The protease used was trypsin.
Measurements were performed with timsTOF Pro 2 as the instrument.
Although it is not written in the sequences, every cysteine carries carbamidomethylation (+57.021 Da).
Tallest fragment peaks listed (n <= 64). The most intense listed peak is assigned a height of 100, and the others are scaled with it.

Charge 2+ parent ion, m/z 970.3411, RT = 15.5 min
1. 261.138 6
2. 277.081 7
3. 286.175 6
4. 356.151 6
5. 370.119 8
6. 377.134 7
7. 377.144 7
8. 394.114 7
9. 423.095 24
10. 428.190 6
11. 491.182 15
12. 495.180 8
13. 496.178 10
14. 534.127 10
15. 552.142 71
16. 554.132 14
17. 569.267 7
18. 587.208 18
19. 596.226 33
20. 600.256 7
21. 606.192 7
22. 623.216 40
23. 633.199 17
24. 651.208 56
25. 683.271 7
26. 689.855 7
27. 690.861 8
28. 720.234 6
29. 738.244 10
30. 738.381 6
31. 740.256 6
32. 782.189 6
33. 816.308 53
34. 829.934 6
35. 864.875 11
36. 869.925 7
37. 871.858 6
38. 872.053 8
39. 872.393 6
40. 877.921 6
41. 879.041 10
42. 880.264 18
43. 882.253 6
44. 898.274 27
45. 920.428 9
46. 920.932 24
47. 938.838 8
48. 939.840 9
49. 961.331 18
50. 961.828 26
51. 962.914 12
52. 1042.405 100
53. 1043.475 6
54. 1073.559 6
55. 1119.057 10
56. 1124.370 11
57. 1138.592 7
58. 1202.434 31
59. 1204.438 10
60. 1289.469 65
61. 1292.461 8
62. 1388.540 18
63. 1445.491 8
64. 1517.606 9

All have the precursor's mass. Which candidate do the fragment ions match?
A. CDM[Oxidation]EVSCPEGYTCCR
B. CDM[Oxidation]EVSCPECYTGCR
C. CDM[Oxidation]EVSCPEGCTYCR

Best fit: A

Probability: 0.99
Identified fragments:
mz,ion
423.095,b3+
491.182,DM[Oxidation]EV internal
495.180,y3+
534.127,b4-H2O+
552.142,b4+
587.208,b5-CH4SO+
596.226,y4+
623.216,a5+
633.199,b5-H2O+
651.208,b5+
720.234,b6-H2O+
738.244,b6+
816.308,y6+
880.264,b7-H2O+
898.274,b7+
961.331,precursor-H2O++
961.828,precursor-NH3++
1042.405,y8+
1124.370,b9+
1202.434,y9+
1289.469,y10+
1388.540,y11+
1445.491,b12+